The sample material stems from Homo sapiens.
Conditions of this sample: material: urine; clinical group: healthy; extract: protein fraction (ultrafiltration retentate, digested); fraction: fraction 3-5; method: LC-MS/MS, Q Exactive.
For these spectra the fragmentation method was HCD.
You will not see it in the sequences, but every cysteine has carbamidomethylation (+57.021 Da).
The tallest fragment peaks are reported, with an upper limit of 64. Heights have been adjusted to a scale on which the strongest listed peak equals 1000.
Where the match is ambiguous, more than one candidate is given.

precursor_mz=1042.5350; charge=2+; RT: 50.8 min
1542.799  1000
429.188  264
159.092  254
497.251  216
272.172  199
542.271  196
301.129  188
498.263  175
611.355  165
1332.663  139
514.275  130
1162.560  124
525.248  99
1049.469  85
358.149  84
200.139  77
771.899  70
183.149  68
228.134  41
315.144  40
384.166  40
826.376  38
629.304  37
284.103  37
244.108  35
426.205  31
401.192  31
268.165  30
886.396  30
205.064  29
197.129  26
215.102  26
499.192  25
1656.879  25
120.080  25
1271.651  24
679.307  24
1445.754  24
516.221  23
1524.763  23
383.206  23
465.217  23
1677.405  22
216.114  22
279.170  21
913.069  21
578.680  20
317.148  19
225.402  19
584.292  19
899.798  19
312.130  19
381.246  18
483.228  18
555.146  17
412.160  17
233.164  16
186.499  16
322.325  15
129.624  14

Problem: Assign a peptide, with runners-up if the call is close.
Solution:
1. AGWNIPIGLLYCDLPEPR (0.99)

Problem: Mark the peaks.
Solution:
| m/z | ion |
|---|---|
| 1542.799 | y13 |
| 429.188 | b4 |
| 159.092 | Imm-W |
| 272.172 | y2 |
| 542.271 | b5 |
| 301.129 | int(WN) |
| 498.263 | y4 |
| 611.355 | y5 |
| 1332.663 | y11 |
| 514.275 | a5 |
| 1162.560 | y9 |
| 525.248 | b5-NH3 |
| 1049.469 | y8 |
| 358.149 | int(GWN) |
| 200.139 | int(NI-CO) |
| 771.899 | y13²⁺ |
| 228.134 | int(NI) |
| 315.144 | b3 |
| 244.108 | int(GW) |
| 401.192 | a4 |
| 268.165 | int(PIG) |
| 886.396 | y7 |
| 1445.754 | y12 |
| 1524.763 | y13-H2O |
| 383.206 | y3-H2O |
| 216.114 | int(GW-CO) |
| 412.160 | b4-NH3 |

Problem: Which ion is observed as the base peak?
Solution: The peak at m/z 1542.799 is assigned to y13, which represents the last 13 residues (PIGLLYCDLPEPR), charge 1+.

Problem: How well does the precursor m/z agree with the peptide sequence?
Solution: Since the calculated m/z is 1042.5353, the error works out to -0.3 ppm.

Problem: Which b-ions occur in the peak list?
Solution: b3, b4 and b5.